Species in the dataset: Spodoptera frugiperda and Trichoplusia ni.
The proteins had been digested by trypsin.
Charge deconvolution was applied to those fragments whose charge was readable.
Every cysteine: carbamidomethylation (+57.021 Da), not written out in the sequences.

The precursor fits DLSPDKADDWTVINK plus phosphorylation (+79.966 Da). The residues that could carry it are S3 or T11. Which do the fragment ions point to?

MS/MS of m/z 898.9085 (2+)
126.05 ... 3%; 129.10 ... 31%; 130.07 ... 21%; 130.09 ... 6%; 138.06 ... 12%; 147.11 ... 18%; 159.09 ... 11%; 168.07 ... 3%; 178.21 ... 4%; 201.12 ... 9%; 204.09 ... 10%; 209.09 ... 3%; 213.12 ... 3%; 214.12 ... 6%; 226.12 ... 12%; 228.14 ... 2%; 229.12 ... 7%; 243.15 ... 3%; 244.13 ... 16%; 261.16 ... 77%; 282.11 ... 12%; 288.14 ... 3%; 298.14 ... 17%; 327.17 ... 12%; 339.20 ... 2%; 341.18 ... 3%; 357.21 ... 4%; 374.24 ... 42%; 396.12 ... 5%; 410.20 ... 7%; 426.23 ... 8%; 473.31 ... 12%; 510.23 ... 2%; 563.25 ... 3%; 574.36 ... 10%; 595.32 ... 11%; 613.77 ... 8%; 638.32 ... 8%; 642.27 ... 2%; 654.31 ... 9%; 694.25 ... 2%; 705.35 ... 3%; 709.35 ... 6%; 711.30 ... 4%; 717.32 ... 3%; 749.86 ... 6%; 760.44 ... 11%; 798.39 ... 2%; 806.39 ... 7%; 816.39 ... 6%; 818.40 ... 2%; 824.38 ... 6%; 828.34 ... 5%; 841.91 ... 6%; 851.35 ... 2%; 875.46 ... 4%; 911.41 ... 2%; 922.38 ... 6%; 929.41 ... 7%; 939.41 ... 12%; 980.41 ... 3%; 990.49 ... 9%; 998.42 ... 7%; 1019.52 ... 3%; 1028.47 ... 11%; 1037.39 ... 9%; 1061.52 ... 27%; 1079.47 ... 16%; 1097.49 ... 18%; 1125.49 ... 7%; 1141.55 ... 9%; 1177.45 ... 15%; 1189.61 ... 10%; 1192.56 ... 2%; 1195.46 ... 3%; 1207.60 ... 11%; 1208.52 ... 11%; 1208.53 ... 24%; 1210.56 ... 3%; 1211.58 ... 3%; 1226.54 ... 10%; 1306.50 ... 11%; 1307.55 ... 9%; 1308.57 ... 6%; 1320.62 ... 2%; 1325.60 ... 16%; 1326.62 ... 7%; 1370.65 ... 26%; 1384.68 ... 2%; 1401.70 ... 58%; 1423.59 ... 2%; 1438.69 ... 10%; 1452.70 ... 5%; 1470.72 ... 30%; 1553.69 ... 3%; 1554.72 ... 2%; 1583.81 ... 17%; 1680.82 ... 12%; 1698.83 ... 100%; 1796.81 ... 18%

With the modification on S3 there is a fit to y6+ at 760.44, y9+ at 1061.52 and y12+ at 1401.70; with it on T11 there is not. Modified at S3: DLS(+79.97)PDKADDWTVINK.

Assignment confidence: confident, 99%
Peak labels: 147.11 = y1+, 261.16 = y2+, 374.24 = y3+, 473.31 = y4+, 574.36 = y5+, 760.44 = y6+, 875.46 = y7+, 990.49 = y8+, 1061.52 = y9+, 1189.61 = y10+, 595.32 = y10++, 1401.70 = y12+, 229.12 = b2+, 396.12 = b3+, 1037.39 = b9+, 1423.59 = b12+, 129.10 = y1-H2O+, 130.09 = y1-NH3+, 243.15 = y2-H2O+, 244.13 = y2-NH3+, 357.21 = y3-NH3+, 1384.68 = y12-NH3+, 1470.72 = y13-H3PO4+, 1583.81 = y14-H3PO4+, 298.14 = b3-H3PO4+, 510.23 = b5-H3PO4+, 638.32 = b6-H3PO4+, 709.35 = b7-H3PO4+, 824.38 = b8-H3PO4+, 939.41 = b9-H3PO4+, 1125.49 = b10-H3PO4+, 563.25 = b10-H3PO4++, 1226.54 = b11-H3PO4+, 1306.50 = b11-H2O+, 613.77 = b11-H3PO4++, 1325.60 = b12-H3PO4+, 1438.69 = b13-H3PO4+, 201.12 = a2+, 1796.81 = precursor+, 228.14 = internal IN, 288.14 = internal WT, 341.18 = internal PDK, 642.27 = internal PDKADD, 159.09 = immonium W